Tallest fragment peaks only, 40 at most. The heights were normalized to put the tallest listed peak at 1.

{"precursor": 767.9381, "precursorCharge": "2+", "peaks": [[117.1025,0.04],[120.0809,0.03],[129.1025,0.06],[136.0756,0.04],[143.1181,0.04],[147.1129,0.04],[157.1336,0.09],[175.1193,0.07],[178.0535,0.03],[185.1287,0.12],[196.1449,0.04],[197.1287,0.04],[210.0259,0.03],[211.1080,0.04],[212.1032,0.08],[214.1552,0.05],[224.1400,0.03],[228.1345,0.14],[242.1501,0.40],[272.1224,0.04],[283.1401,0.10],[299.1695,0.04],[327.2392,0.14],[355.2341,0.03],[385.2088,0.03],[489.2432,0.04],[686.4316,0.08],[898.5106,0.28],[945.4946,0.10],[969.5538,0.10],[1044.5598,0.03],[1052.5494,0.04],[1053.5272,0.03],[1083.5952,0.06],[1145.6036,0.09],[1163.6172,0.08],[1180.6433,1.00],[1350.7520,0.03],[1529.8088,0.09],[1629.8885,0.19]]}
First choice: AIGLPNAPDLQAARK (secure, 99%)
Molecular formula: C67H115N21O20
Calculated monoisotopic mass: 1533.8627 Da
Mass error: -0.7 ppm
Matched intensity: 69%
Cleavages seen: 8 of 14
Specificity: one end was not made by the enzyme
Peak identities: 147.1129 (y1) | 686.4316 (y6) | 898.5106 (y8) | 969.5538 (y9) | 1083.5952 (y10) | 1180.6433 (y11) | 1350.7520 (y13) | 185.1287 (b2) | 242.1501 (b3) | 355.2341 (b4) | 129.1025 (y1-H2O) | 1163.6172 (y11-NH3) | 224.1400 (b3-H2O) | 157.1336 (a2) | 214.1552 (a3) | 327.2392 (a4) | 212.1032 (int PN) | 283.1401 (int PNA)

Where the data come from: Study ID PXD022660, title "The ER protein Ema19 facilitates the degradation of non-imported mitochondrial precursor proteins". The study's record names Chlamydomonas reinhardtii and Saccharomyces cerevisiae. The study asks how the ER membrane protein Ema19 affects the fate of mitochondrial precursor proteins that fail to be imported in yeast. Sample details: material: cell lysate; medium: full medium with 2% glucose; extract: GFP-Trap co-immunoprecipitation, on-bead tryptic digest. The proteins had been digested by trypsin. Source instrument: Q Exactive HF. The software merged each recognised isotope cluster into one peak at charge 1.